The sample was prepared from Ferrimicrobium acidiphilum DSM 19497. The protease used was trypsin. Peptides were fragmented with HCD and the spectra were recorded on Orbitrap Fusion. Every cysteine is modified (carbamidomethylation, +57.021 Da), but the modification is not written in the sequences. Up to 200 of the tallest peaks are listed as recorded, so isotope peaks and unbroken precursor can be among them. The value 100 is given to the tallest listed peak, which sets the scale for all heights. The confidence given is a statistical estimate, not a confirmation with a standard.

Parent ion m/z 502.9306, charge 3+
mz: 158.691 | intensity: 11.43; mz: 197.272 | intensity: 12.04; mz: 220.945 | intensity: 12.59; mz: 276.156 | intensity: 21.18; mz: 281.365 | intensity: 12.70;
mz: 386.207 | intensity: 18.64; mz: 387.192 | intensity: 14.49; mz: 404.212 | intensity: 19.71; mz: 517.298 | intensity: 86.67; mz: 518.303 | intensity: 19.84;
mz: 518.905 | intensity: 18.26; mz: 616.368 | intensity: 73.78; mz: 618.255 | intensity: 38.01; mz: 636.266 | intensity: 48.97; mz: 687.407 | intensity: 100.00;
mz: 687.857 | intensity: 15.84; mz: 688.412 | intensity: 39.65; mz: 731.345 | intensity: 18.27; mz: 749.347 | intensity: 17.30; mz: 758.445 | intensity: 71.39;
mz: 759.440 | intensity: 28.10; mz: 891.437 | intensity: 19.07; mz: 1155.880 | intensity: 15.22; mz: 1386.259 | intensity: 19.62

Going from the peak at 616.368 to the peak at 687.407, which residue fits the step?
Here the gap is 71.039, a match for alanine (A) with its residue mass of 71.037.

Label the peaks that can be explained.
687.407 y6, 517.298 y4, 616.368 y5, 758.445 y7, 636.266 b7, 688.412 y6 13C, 618.255 b7-H2O, 276.156 y2, 518.303 y4 13C, 404.212 y3, 891.437 b10, 386.207 y3-H2O, 731.345 b8-H2O, 749.347 b8, 387.192 y3-NH3

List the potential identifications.
#1 TSGFGGELAAVIQEK | 99%

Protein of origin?
Pyruvate dehydrogenase E1 component subunit beta (pdhB, A0A0D8FUC0), residues 267 to 281.